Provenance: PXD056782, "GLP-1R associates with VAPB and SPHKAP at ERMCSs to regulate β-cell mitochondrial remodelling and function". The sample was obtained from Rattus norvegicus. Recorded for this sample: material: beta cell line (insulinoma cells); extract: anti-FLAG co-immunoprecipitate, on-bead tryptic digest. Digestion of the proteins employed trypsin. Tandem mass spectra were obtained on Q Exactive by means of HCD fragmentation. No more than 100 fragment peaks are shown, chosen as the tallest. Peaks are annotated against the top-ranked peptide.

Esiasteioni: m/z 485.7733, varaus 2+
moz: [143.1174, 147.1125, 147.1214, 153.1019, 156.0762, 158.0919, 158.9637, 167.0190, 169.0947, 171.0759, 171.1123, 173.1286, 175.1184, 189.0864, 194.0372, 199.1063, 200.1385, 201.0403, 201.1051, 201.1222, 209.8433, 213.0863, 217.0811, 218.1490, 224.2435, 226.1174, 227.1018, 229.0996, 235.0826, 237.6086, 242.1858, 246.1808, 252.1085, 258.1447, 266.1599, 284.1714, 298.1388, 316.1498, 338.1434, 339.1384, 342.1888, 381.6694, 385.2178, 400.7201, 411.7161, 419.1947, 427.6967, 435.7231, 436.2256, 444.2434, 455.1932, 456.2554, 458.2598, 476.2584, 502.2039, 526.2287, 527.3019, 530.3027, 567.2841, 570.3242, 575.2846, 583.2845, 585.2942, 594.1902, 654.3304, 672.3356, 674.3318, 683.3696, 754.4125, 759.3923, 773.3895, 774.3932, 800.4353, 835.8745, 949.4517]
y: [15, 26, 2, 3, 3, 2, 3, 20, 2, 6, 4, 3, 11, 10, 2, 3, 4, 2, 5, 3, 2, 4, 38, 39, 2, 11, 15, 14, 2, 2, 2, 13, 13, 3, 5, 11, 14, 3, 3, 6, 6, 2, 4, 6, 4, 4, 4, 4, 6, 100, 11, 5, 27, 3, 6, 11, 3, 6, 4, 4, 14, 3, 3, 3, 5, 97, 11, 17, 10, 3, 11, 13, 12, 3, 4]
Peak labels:
y1 147.1125
y2 218.1490
y4 444.2434
y5 575.2846
y6 672.3356
y7 800.4353
y7²⁺ 400.7201
b2 171.1123
b5 527.3019
y2-H2O 200.1385
y2-NH3 201.1222
y6-H2O 654.3304
b2-H2O 153.1019
a2 143.1174
internal PE-CO 199.1063
internal PM-CO 201.1051
internal PE 227.1018
internal PM 229.0996
internal LK 242.1858
internal PEA 298.1388
internal PMPE 455.1932
internal PMPEA 526.2287
Potential peptides:
#1 GLKPMPEAK (99%)
Mods: none | Molecular formula: C43H75N11O12S | Theoretical neutral mass: 969.5317 Da | Bond coverage: 6 of 8 | Protein's organism: Rattus norvegicus | Observed mass: 969.532 Da